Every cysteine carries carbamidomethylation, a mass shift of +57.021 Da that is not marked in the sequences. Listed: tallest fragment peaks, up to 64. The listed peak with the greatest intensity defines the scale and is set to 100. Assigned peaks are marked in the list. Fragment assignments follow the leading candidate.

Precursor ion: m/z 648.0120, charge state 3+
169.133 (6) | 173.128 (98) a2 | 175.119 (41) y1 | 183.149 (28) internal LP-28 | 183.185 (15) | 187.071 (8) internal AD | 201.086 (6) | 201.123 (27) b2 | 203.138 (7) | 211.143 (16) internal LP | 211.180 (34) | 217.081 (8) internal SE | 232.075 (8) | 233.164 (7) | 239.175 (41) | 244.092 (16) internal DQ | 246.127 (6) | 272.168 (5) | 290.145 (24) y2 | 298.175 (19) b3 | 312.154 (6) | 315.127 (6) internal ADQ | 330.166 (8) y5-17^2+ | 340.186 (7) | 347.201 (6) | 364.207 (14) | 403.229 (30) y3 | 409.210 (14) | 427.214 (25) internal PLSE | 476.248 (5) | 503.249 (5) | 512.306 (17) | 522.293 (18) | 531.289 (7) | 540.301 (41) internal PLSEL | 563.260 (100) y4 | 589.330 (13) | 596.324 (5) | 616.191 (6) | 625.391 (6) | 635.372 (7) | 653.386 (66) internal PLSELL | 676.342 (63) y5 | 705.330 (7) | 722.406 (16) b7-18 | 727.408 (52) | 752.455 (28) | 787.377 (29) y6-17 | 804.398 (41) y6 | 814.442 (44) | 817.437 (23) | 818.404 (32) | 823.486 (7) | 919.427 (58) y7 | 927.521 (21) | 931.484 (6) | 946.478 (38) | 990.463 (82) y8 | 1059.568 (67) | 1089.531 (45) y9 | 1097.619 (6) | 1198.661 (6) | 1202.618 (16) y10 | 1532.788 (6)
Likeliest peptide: SLPLSELLVADQLCLDR
Conf.: 98%
Modifications: only the fixed ones
Monoisotopic mass: 1941.0241 Da
Intensity explained: 60%
Bonds covered: 12 of 16
Protein match: Extended synaptotagmin-1 (ESYT1, Q9BSJ8)
Residues: 877-893
Protein's organism: Homo sapiens

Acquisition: Species sampled: Homo sapiens. Method development for a DNA pull-down combined with on-bead digestion and dimethyl labeling or label-free LC-MS/MS quantification to identify transcription factors binding specific DNA motifs. Pull-down conditions (digestion, detergent, extract and DNA amounts) are optimised with an SP1 motif, then applied to GATA1, RUNX1 and SP1 motifs in K562 cells, primary foreskin fibroblasts and PBMCs, alongside deep nuclear proteomes of K562 and PBMCs. Sample conditions: strain: K562; treatment: none (nuclear proteome); extract: nuclear extract, FASP digest; method: label-free, SAX fractionation; fraction: SAX pH 3. Dissociation method: HCD.